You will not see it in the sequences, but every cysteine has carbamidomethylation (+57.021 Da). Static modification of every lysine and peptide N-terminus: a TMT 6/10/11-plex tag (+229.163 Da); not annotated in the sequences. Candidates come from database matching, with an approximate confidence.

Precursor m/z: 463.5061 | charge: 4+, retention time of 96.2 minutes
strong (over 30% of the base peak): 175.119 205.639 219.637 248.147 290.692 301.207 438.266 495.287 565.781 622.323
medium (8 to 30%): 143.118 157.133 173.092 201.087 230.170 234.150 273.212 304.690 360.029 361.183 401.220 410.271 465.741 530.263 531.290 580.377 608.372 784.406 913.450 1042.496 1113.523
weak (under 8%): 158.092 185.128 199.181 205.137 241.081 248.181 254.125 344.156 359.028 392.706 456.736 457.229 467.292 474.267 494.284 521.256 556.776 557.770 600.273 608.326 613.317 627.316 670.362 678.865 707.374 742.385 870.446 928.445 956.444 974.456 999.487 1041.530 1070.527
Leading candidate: AHGLLAEENRGLGER
Assignment confidence: 99%
Modified residues: only the fixed ones
Molecular formula: C75[13C]4H132N25[15N]O25
Matched intensity: 76%
Bond coverage: 12 of 14
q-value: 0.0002
Taxon: Homo sapiens
Measured neutral mass: 1849.995 Da
Order taken from the database: N9-R10, G13-E14
Labelled peaks:
b2++: 219.637
b3: 495.287
y10++: 565.781
b3++: 248.147
b1: 301.207
y11++: 622.323
y1: 175.119
b2: 438.266
b4: 608.372
y7++: 401.220
y5: 531.290
intact tag: 230.170
y8++: 465.741
a1: 273.212
y9++: 530.263
b4++: 304.690
a2: 410.271
y3: 361.183
y8-NH3: 913.450
internal-AE-CO: 173.092
a4: 580.377
internal-LA-CO: 157.133
internal-AE: 201.087
y7-NH3: 784.406
y10-NH3: 1113.523
y9-NH3: 1042.496
y3-NH3: 344.156
y1-NH3: 158.092
internal-LA: 185.128
y12++: 678.865
a3: 467.292
y4: 474.267
y6-NH3: 670.362
y13++: 707.374
y7-NH3++: 392.706
y8-H2O++: 456.736
y9-H2O++: 521.256
y8-NH3++: 457.229
y11-H2O++: 613.317
y10-H2O++: 556.776

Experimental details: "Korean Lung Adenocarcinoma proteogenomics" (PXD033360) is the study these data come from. Sample origin: Homo sapiens. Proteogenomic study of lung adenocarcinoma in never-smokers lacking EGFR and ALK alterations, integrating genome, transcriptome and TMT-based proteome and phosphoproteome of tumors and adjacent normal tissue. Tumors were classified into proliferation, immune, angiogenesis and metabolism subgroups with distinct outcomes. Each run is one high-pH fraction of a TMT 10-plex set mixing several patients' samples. Sample conditions: material: lung tissue; clinical group: never-smoker lung adenocarcinoma without EGFR or ALK alteration; extract: tryptic peptides, high-pH reversed-phase fraction, global proteome; fraction: 9. Digestion protease: trypsin. Spectra from Q Exactive, fragmentation method HCD.